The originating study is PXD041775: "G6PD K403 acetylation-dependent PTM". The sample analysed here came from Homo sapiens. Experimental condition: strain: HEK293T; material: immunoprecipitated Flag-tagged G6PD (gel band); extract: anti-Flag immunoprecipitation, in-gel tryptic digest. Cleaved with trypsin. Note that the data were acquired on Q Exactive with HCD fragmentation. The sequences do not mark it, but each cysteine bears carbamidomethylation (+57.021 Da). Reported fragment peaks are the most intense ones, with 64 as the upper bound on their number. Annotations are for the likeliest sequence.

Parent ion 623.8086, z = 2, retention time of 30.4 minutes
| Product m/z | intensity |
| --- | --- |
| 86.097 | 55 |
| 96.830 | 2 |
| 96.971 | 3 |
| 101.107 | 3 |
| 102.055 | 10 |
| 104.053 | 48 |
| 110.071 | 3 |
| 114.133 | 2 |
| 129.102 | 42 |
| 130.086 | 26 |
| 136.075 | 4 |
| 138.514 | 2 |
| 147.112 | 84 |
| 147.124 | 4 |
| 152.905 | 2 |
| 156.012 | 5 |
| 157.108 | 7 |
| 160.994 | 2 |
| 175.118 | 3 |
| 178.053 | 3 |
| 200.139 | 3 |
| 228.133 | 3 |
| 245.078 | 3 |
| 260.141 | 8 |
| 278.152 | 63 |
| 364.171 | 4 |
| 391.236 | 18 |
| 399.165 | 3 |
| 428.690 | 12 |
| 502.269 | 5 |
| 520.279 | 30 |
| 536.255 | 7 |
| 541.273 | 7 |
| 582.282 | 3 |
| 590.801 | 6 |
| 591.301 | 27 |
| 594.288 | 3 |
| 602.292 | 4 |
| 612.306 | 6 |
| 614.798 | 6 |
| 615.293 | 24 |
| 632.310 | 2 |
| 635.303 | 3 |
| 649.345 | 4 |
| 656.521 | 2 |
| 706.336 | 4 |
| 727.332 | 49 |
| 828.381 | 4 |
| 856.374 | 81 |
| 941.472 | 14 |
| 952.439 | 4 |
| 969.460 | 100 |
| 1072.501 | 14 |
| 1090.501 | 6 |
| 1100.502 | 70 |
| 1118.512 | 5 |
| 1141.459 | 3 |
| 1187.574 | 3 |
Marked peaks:
- 86.10: Imm-L/I
- 101.11: Imm-K
- 102.06: Imm-E
- 104.05: Imm-M
- 129.10: y1-H2O
- 130.09: y1-NH3
- 147.11: y1
- 245.08: int DE
- 260.14: y2-H2O
- 278.15: y2
- 364.17: b7++
- 391.24: y3
- 428.69: b8++
- 502.27: y4-H2O
- 520.28: y4
- 541.27: b5
- 612.31: b6
- 614.80: parent-H2O++
- 615.29: parent-NH3++
- 635.30: y5
- 706.34: y6
- 727.33: b7
- 828.38: a8
- 856.37: b8
- 952.44: b9-NH3
- 969.46: b9
- 1072.50: y10-H2O
- 1090.50: y10
- 1100.50: b10
Best hit: RGPTEADELMK, probability 0.99
Modifications: none; Molecular formula: C51H87N15O19S; Error: +0.2 ppm; Intensity explained: 86%; Backbone bonds with an ion: 7 of 10; From protein: Glucose-6-phosphate 1-dehydrogenase (G6PD, P11413); Residues: 487-497; Neutral mass: 1245.603 Da; Peptide ends: one end was not made by the enzyme